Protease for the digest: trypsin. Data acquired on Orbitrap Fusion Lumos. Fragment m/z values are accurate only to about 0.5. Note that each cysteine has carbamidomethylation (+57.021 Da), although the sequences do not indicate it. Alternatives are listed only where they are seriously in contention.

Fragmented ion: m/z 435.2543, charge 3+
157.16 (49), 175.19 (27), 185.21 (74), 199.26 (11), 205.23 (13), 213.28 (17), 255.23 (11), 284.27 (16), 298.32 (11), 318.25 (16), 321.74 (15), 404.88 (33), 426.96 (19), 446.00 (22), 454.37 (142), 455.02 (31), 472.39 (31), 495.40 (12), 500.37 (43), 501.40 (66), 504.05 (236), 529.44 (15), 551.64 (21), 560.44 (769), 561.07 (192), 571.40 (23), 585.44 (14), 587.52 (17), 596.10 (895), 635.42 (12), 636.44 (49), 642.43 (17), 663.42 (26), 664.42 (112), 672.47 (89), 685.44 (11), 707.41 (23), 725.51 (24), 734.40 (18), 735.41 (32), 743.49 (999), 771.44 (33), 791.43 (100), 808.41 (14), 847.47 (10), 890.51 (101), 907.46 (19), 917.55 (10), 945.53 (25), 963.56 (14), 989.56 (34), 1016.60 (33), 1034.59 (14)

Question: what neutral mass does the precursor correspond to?
With 1.00728 as the proton mass, (m/z − 1.00728) × 3 = 1302.741 Da.

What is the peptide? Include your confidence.
IALVVGYRQER (99%)

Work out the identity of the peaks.
175.19 y1, 185.21 b2, 404.88 y6^2+, 454.37 y7^2+, 504.05 y8^2+, 560.44 y9^2+, 571.40 y4-NH3, 596.10 y10^2+, 791.43 y6-NH3, 890.51 y7-NH3, 989.56 y8-NH3

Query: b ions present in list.
b2.